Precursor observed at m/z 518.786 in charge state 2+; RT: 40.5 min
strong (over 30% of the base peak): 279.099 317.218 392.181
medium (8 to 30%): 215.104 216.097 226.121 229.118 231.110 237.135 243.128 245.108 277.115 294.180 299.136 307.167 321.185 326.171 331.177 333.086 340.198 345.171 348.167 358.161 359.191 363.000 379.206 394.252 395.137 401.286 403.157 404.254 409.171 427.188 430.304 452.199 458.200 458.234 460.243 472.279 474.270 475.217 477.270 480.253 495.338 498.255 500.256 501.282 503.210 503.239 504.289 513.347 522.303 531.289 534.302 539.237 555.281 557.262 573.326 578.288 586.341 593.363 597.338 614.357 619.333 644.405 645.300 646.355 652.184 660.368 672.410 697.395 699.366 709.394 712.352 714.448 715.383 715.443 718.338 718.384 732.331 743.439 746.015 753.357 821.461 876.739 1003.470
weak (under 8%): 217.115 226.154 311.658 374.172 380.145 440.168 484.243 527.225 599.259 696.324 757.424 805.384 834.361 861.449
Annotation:
ion	m/z
y3	317.218
y5	593.363
b2	216.097
y4	430.304
y7	821.461
b4-NH3	427.188
Best match: SQIDYILGK - 0.90
Theoretical neutral mass: 1035.5601 Da
Intensity explained: 7%
Cleavages seen: 4 of 8
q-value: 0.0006
Measured neutral mass: 1035.557 Da
Order taken from the database: S1-Q2, I3-D4, L7-K9

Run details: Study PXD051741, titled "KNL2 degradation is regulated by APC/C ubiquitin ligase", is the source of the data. The sample was prepared from Arabidopsis thaliana. The sample: extract: IgG bead affinity purification, in-gel tryptic digest. Proteolysis was carried out with trypsin. Acquisition was done on maXis.